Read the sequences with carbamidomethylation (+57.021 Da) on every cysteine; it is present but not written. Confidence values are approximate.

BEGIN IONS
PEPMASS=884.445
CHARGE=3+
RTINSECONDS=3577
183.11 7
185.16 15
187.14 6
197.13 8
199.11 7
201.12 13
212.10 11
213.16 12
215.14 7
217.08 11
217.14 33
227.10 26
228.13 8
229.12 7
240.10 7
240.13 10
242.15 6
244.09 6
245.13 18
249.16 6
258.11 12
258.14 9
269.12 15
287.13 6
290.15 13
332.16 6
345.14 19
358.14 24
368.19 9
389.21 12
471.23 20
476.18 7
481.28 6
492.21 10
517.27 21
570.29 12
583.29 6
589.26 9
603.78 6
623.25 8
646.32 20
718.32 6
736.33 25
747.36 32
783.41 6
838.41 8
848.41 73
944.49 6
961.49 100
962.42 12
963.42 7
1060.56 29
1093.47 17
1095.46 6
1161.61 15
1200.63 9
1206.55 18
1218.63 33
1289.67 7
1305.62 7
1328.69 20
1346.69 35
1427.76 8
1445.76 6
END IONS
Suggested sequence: IMSEQFPEMLVGAGTVLTTEQVDR
Probability: 0.99
Not ruled out: none
Mods: none | Chemical formula: C114H187N29O39S2 | Calculated monoisotopic mass: 2650.2982 Da | Intensity explained: 88% | Bond coverage: 19 of 23 | From protein: 2-dehydro-3-deoxy-phosphogluconate aldolase (eda, C7G665) | Protein positions: 55-78 | Protein's organism: Roseburia intestinalis | Neutral mass: 2650.313 Da
Fragment ions:
y(2) +DR	290.15
y(3) +V	389.21
y(4) +Q	517.27
y(5) +E	646.32
y(6) +T	747.36
y(7) +T	848.41
y(8) +L	961.49
y(9) +V	1060.56
y(10) +T	1161.61
y(11) +G	1218.63
y(12) +A	1289.67
y(13) +G	1346.69
y(14) +V	1445.76
b(2) +IM	245.13
b(3) +S	332.16
b(5) +EQ	589.26
b(6) +F	736.33
b(8) +PE	962.42
b(9) +M	1093.47
b(10) +L	1206.55
b(11) +V	1305.62
y(11)-H2O	1200.63
y(13)-H2O	1328.69
y(14)-H2O	1427.76
b(6)-H2O	718.32
a(2)	217.14
internal TV-H2O	183.11
internal LV-CO	185.16
internal LT-CO	187.14
internal LT-H2O	197.13
internal PE-CO	199.11
internal TV	201.12
internal LV	213.16
internal LT	215.14
internal SE	217.08
internal PE	227.10
internal QV	228.13
internal EQ-H2O	240.10
internal GTV-H2O	240.13
internal EQ	258.11
internal GTV	258.14
internal GAGT	287.13
internal SEQ	345.14
internal PEM	358.14
internal PEML	471.23
internal MSEQ	476.18
internal SEQF	492.21
internal PEMLV	570.29

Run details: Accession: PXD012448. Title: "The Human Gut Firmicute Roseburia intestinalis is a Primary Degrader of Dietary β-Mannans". Organism(s): Roseburia intestinalis L1-82. Proteins were subjected to digestion with trypsin. Fragmentation by HCD; spectra measured on Q Exactive.